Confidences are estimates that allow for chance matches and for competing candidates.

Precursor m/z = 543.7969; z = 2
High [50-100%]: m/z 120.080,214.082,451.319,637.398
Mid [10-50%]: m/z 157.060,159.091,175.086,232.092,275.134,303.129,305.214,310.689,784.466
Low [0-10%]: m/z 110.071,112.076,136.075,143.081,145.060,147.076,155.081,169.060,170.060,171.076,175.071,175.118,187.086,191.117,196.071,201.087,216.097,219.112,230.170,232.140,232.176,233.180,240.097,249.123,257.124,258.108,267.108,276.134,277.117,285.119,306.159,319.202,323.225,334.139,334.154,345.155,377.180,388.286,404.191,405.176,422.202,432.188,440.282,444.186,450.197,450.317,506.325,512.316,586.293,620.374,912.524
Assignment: SSGAFWK[TMTpro] (95%)
Mods: a TMTpro tag on K7 | Backbone bonds with an ion: 5 of 6 | Protein's organism: Homo sapiens | Neutral mass: 1085.579 Da | Order not shown by the fragments: none
Annotated peaks: imm F at 120.080, int. SG at 145.060, a2 at 147.076, b2-H2O at 157.060, imm W at 159.091, b2 at 175.071, int. AF-CO at 191.117, b3-H2O at 214.082, int. SGA at 216.097, int. AF at 219.112, b3 at 232.092, a4 at 275.134, int. GAF at 276.134, b4-H2O at 285.119, b4 at 303.129, tag ion at 305.214, int. FW-CO at 306.159, int. FW at 334.154, a5 at 422.202, b5-H2O at 432.188, b5 at 450.197, y1 at 451.319, y2-NH3 at 620.374, y2 at 637.398, y3 at 784.466, y5 at 912.524

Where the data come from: The origin of the sample is Homo sapiens. Cleaved with trypsin. Spectra were recorded on Orbitrap Exploris 480 using HCD fragmentation.